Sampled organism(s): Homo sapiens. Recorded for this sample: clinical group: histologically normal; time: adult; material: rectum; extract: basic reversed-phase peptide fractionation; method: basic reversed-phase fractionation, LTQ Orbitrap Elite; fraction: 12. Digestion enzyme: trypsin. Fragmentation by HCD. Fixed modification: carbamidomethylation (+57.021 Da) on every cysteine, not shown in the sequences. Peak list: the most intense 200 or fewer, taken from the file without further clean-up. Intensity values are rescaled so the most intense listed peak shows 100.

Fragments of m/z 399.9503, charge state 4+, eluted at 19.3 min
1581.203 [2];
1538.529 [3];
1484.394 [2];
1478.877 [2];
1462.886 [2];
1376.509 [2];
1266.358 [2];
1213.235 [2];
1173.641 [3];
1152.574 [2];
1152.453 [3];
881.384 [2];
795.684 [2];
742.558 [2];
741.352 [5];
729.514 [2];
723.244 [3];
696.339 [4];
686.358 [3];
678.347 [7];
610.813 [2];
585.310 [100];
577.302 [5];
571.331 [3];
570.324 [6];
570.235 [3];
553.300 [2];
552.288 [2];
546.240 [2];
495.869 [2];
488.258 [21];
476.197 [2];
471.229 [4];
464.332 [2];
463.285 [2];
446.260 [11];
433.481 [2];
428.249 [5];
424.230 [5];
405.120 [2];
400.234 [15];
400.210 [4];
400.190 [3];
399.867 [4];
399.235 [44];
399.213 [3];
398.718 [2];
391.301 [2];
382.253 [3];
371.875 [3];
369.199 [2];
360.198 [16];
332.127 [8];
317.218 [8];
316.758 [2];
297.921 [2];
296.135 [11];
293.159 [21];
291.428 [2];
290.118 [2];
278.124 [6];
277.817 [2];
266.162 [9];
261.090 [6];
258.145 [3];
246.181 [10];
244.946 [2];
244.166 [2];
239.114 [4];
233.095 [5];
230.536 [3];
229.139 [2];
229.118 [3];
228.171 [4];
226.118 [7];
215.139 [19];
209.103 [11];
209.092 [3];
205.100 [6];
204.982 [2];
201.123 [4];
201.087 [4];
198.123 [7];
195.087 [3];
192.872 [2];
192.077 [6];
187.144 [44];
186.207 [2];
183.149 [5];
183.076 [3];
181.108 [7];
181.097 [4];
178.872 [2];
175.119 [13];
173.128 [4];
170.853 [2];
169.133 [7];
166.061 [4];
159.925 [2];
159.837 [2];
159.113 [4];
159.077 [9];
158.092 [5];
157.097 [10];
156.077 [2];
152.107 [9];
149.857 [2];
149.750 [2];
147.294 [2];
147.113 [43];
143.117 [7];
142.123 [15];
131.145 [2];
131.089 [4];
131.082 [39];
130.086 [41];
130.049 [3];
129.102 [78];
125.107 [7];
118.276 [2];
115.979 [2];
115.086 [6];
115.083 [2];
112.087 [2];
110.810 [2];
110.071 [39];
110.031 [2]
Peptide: SAHKQETHTMEAVK, 0.99
Chemical formula: C66H109N21O23S
Share of listed intensity explained: 35%
Cleavages seen: 10 of 13
Protein: Phenylalanine--tRNA ligase, mitochondrial (FARS2, O95363)
Explained peaks:
mz,ion
129.102,y1-18
147.113,y1
130.086,y1-17
131.082,a2
110.071,Imm-H
446.260,y4
296.135,b3
246.181,y2
159.077,b2
317.218,y3
332.127,internal MEA
678.347,y6
278.124,b3-18
428.249,y4-18
577.302,y5
424.230,b4
159.113,y3^2
228.171,y2-18
131.089,y1-17 iso1
552.288,b5
115.083,y2-17^2